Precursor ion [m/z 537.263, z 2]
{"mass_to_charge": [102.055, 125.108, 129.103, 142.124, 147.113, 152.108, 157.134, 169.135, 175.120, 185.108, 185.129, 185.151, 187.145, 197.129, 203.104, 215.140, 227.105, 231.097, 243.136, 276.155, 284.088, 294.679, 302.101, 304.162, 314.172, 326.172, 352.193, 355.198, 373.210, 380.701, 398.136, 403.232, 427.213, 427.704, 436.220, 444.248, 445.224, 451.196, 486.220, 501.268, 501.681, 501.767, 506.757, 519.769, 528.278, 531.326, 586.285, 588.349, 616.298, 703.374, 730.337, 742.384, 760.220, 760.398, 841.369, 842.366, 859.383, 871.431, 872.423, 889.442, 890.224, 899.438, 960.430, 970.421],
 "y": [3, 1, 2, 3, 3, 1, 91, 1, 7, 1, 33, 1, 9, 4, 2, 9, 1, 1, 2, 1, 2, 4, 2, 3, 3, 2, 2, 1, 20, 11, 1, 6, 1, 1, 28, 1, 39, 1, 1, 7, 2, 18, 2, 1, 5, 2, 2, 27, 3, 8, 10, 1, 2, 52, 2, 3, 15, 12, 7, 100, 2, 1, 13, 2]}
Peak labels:
y1: 147.11
y2: 276.16
y3: 373.21
y4: 444.25
y5: 501.27
y6: 616.30
y7: 730.34
y8: 859.38
y9: 960.43
b2: 215.14
y1-H2O: 129.10
y3-H2O: 355.20
y8-H2O: 841.37
y8-NH3: 842.37
b2-H2O: 197.13
b3-H2O: 326.17
a2: 187.15
Imm-E: 102.06
Candidate: LTENDGAPEK 0.99
Theoretical neutral mass: 1072.5037 Da
Cleavages seen: 9 of 9
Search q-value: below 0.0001
Observed mass: 1072.511 Da
Residues the ladder does not order: none

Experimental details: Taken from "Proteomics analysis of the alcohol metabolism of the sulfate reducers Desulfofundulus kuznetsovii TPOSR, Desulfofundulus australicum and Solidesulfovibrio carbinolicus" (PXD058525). Sample conditions: material: cells; genotype: wild type; treatment: electron donor: methanol; dose: 20 mM; medium: sulfate basal medium with cobalt and vitamin B12; time: mid-exponential phase. Protease used: trypsin. Measured on Orbitrap Exploris 480 (HCD).